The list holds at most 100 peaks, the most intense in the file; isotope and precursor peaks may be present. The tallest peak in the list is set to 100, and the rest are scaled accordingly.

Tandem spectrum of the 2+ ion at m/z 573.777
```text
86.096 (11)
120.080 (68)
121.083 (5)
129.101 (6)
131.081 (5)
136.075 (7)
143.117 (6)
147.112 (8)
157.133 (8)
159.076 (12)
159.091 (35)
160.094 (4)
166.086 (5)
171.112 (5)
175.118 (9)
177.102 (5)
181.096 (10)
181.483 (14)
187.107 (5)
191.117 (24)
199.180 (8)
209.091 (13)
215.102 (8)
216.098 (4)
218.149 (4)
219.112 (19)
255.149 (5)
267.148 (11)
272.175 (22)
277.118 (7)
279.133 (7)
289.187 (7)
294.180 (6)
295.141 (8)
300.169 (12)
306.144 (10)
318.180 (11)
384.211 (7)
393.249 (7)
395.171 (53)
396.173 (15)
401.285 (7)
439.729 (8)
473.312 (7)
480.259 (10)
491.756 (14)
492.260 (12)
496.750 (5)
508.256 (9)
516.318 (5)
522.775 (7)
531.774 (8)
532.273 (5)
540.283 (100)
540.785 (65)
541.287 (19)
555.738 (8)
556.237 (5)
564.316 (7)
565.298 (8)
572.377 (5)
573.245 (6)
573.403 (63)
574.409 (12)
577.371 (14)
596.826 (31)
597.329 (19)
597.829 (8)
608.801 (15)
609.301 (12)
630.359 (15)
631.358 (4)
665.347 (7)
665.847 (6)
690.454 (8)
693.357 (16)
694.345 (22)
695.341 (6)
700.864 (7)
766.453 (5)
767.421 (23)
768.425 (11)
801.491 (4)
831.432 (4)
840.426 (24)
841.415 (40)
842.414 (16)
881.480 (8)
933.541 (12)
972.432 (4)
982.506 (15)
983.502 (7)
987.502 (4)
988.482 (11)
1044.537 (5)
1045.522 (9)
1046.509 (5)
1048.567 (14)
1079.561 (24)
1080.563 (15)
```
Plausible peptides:
#1 TGFFEFQ[+0.9840]AAK - good, 85%
Modified residues: deamidation on Q7
Elemental formula: C55H75N11O16
Calculated monoisotopic mass: 1145.5393 Da
Intensity explained: 17%
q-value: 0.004
Peaks accounted for:
m/z 120.080: F immonium
m/z 841.415: y7
m/z 694.345: y6
m/z 842.414: y7+i
m/z 159.076: b2
m/z 988.482: y8
m/z 306.144: b3
m/z 147.112: y1
m/z 565.298: y5
m/z 289.187: y3
m/z 129.101: y1-H2O
m/z 131.081: a2
m/z 121.083: F immonium+i
m/z 218.149: y2

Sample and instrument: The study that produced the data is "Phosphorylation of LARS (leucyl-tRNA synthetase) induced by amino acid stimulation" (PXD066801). Origin (species): Homo sapiens. The protease here was trypsin. Analysis was carried out on Orbitrap Eclipse.